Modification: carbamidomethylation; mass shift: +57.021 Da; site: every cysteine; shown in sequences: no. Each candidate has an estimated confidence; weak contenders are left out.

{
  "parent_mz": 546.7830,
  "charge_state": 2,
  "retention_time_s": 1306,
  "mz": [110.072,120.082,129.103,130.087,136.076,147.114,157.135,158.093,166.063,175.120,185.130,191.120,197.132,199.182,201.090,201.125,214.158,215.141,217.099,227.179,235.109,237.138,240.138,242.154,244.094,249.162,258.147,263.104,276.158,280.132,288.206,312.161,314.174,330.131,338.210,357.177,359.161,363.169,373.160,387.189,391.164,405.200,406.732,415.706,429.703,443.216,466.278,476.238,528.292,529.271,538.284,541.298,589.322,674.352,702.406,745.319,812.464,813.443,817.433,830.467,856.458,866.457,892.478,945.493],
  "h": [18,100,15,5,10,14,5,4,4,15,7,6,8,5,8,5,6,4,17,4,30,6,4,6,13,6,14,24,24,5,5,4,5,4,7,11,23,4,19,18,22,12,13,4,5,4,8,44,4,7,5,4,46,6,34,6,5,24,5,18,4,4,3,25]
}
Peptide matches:
1. FDQLLAEEK (high)
PTMs: none; Precursor mass error: +1.4 ppm; Intensity explained: 71%; Cleavages seen: 8 of 8; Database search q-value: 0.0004; Observed mass: 1091.551 Da
Peak identities: imm F at 120.082 | y5 at 589.322 | y4 at 476.238 | y6 at 702.406 | a2 at 235.109 | y8 at 945.493 | y2 at 276.158 | y7-17 at 813.443 | b2 at 263.104 | b3 at 391.164 | y3-18 at 387.189 | y7 at 830.467 | y1-18 at 129.103 | y2-18 at 258.147 | y1 at 147.114 | y7-18^2 at 406.732 | DQ internal at 244.094 | y3 at 405.200 | DQL internal at 357.177 | AE internal at 201.090 | LA internal at 185.130 | QL-28 internal at 214.158 | QL internal at 242.154 | y1-17 at 130.087 | LA-28 internal at 157.135 | y7-18 at 812.464 | LL-28 internal at 199.182 | LAE internal at 314.174 | LL internal at 227.179 | AEE internal at 330.131 | LAEE internal at 443.216 | a3 at 363.169

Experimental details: The specimen is from Homo sapiens. Protease for the digest: trypsin. The fragmentation method was HCD, and the measurements were made on Q Exactive HF.